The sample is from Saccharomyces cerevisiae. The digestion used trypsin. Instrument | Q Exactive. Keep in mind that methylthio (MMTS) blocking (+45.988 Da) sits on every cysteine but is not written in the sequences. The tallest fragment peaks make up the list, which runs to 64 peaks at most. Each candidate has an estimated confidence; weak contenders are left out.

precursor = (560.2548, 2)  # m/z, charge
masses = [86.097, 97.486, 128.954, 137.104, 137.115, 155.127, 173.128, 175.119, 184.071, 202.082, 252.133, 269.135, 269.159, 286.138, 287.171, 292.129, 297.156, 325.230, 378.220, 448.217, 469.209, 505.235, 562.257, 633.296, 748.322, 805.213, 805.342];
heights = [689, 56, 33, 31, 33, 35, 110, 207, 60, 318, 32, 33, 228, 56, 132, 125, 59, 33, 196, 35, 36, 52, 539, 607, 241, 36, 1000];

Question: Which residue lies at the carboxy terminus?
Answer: R, that is, arginine.

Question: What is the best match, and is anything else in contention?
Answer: {"GGSLGDAGGASDR": "99%"}

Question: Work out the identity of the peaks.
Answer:
- 175.12: y1
- 448.22: y4
- 505.24: y5
- 562.26: y6
- 633.30: y7
- 748.32: y8
- 805.34: y9
- 202.08: b3
- 184.07: b3-18
- 297.16: b4-18
- 469.21: b6-18
- 286.14: int. LGD
- 86.10: immonium L/I

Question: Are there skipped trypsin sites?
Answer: None present.

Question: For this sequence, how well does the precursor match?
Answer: m/z calculated: 560.2549. Resulting error: -0.2 ppm.

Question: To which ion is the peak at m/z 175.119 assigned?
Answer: The m/z 175.119 peak is y1, meaning the last residue (R), charge 1+.

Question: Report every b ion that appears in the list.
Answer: b3.